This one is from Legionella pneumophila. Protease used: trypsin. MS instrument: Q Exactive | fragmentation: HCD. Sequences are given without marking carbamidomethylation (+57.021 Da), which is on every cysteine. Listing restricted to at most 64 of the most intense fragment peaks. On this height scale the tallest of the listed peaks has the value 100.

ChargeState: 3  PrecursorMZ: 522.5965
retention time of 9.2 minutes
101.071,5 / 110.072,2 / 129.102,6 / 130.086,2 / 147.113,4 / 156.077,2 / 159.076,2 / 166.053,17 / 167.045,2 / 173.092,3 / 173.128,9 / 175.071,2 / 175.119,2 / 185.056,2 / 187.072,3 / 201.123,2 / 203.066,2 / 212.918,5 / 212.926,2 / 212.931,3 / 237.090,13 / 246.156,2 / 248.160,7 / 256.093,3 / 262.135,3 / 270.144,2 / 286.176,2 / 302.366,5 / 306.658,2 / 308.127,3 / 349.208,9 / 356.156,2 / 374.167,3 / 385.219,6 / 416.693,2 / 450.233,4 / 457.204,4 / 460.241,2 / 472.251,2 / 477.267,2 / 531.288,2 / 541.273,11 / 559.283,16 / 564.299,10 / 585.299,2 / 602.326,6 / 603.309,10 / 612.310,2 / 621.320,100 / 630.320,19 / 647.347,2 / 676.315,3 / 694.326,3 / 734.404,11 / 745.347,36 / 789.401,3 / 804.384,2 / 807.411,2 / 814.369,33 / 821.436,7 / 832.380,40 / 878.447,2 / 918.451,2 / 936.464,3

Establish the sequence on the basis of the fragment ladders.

Taking the precursor at m/z 522.5965 with its charge of 3+, we get a neutral mass of 1564.768 Da.

y ions in order from the C-terminus, measured from water plus a proton (19.018):
y1 147.113: +128.095 = K
y2 248.160: +101.047 = T
y3 349.208: +101.048 = T
y4 477.267: +128.059 = Q
y5 564.299: +87.032 = S
y6 621.320: +57.021 = G
y7 734.404: +113.084 = L/I
y8 821.436: +87.032 = S
y9 936.464: +115.028 = D
Intact peptide (MH+) less the final y ion: 629.31 = a gap, left open

b series, N-terminal residue first, counted from a proton (1.007):
b? 385.219: +384.212 = a gap, left open
b? 472.251: +87.032 = S
b? 559.283: +87.032 = S
b? 630.320: +71.037 = A
b? 745.347: +115.027 = D
b? 832.380: +87.033 = S

That gives [384.212]SSADSLGSQTTK; these steps do not settle the rest. L stands for leucine or isoleucine, which have the same mass.

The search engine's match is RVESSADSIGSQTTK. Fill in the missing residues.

The gap of 384.212 is RVE, calculated 384.212.
The peptide's calculated mass is 1564.769 Da.

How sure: 99%
Explained peaks: 101.071 (imm Q) | 129.102 (y1-H2O) | 130.086 (y1-NH3) | 147.113 (y1) | 159.076 (int SA) | 173.128 (int SI-CO) | 175.071 (int SS) | 185.056 (int DS-H2O) | 187.072 (int AD) | 201.123 (int SI) | 203.066 (int DS) | 248.160 (y2) | 306.658 (b6-H2O++) | 349.208 (y3) | 374.167 (int GSQT) | 385.219 (b3) | 416.693 (b8++) | 460.241 (y4-NH3) | 472.251 (b4) | 477.267 (y4) | 531.288 (a5) | 541.273 (b5-H2O) | 559.283 (b5) | 564.299 (y5) | 602.326 (a6) | 603.309 (y6-H2O) | 612.310 (b6-H2O) | 621.320 (y6) | 630.320 (b6) | 734.404 (y7) | 745.347 (b7) | 804.384 (a8) | 814.369 (b8-H2O) | 821.436 (y8) | 832.380 (b8) | 918.451 (y9-H2O) | 936.464 (y9)